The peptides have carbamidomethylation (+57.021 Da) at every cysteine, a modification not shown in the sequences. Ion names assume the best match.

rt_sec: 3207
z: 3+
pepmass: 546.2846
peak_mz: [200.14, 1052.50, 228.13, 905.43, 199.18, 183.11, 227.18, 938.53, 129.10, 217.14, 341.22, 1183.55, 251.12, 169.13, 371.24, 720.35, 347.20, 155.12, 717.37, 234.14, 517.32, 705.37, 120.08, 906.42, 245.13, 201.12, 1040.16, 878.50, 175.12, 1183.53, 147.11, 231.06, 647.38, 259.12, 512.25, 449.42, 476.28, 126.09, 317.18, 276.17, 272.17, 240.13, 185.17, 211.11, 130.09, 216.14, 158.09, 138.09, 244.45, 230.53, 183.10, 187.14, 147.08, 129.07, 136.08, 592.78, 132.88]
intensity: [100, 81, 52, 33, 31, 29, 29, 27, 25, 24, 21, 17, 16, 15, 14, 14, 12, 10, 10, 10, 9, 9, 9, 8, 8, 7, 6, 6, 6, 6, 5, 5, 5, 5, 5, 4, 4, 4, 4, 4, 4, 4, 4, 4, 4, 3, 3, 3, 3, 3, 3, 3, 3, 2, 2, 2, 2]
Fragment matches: {"a_2": 200.14, "y_9": 1052.50, "b_2": 228.13, "y_8": 905.43, "LI-CO internal": 199.18, "LI internal": 227.18, "y_1-H2O": 129.10, "IM-CO internal": 217.14, "b_3": 341.22, "y_6": 720.35, "y_2": 234.14, "Imm-F": 120.08, "IM internal": 245.13, "y_1": 147.11, "y_4": 476.28, "b_2-NH3": 211.11, "y_1-NH3": 130.09, "y_2-H2O": 216.14}
Possible peptides:
  NLIIMFGQEDNKSK (0.99)
Modifications: none; Calculated mass: 1635.8290 Da; Intensity explained: 62%; Bond coverage: 8 of 13; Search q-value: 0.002; Organism: Plasmodium falciparum; Neutral mass: 1635.832 Da; Residues the ladder does not order: N1-L2, I4-M5, G7-Q8, E9-D10, N11-K12

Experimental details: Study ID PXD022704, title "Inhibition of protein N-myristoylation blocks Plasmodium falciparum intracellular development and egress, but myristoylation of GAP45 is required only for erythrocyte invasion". Sampled organism(s): Plasmodium falciparum 3D7. Sample details: strain: 3D7; material: schizont-stage parasites (saponin-lysed infected erythrocytes); treatment: vehicle (DMSO); time: 11 hours labelling, 34 to 45 hours post-invasion; medium: RPMI 1640 with Albumax II; extract: YnMyr-labelled proteins, neutravidin enriched. Proteolysis: trypsin. Recorded on Q Exactive.